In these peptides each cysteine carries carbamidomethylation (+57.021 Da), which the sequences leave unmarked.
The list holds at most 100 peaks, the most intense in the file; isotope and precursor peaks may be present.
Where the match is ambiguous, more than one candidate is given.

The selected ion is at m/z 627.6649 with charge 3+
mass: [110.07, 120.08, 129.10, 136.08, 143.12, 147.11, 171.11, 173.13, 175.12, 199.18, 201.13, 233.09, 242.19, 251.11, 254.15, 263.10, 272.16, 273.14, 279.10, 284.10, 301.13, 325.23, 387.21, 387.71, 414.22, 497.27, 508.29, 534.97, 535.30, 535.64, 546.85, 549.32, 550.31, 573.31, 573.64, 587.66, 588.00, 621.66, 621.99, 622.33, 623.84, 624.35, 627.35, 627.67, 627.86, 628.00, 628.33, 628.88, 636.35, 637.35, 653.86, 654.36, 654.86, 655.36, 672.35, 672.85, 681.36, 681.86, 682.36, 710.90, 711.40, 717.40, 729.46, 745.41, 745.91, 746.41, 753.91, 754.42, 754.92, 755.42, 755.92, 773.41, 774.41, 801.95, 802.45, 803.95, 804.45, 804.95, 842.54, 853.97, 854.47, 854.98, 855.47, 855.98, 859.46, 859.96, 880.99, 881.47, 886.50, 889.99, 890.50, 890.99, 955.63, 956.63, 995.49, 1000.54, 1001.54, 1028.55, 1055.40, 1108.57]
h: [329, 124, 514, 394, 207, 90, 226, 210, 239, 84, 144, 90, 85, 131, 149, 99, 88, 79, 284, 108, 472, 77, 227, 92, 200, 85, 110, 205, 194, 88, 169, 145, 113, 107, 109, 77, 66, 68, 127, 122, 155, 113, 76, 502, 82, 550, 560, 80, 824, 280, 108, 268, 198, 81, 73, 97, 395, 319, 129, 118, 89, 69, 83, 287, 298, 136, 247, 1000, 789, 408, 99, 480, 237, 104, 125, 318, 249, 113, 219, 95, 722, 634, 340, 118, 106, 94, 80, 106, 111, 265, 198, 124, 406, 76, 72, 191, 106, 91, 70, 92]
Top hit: YDLKDFVNLHSFQVR, 0.99
PTMs: none
Elemental formula: C87H129N23O24
Theoretical neutral mass: 1879.9581 Da
Precursor error: +7.9 ppm
Share of listed intensity explained: 46%
Measured neutral mass: 1879.973 Da
Residues the ladder does not order: F12-V14
Ions assigned: 110.07 -> imm H; 120.08 -> imm F; 136.08 -> imm Y; 175.12 -> y(1); 251.11 -> a(2); 279.10 -> b(2); 387.21 -> y(6)^2; 387.71 -> y(6)^2 isotope; 497.27 -> y(12)^3; 534.97 -> y(13)^3; 535.30 -> y(13)^3 isotope; 535.64 -> y(13)^3 2nd isotope; 549.32 -> y(4); 550.31 -> y(9)^2; 573.31 -> y(14)^3; 573.64 -> y(14)^3 isotope; 621.66 -> parent-H2O^3; 621.99 -> parent-NH3^3; 622.33 -> parent-NH3^3 isotope; 623.84 -> y(10)^2; 624.35 -> y(10)^2 isotope; 627.67 -> parent^3; 628.00 -> parent^3 isotope; 628.33 -> parent^3 2nd isotope; 636.35 -> y(5); 637.35 -> y(5) isotope; 672.35 -> y(11)-H2O^2; 672.85 -> y(11)-NH3^2; 681.36 -> y(11)^2; 681.86 -> y(11)^2 isotope; 682.36 -> y(11)^2 2nd isotope; 745.41 -> y(12)^2; 745.91 -> y(12)^2 isotope; 746.41 -> y(12)^2 2nd isotope; 773.41 -> y(6); 774.41 -> y(6) isotope; 801.95 -> y(13)^2; 802.45 -> y(13)^2 isotope; 859.46 -> y(14)^2; 859.96 -> y(14)^2 isotope; 886.50 -> y(7); 995.49 -> b(8); 1000.54 -> y(8); 1001.54 -> y(8) isotope; 1108.57 -> b(9)

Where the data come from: Taxon: Homo sapiens. Note that fragmentation was by HCD.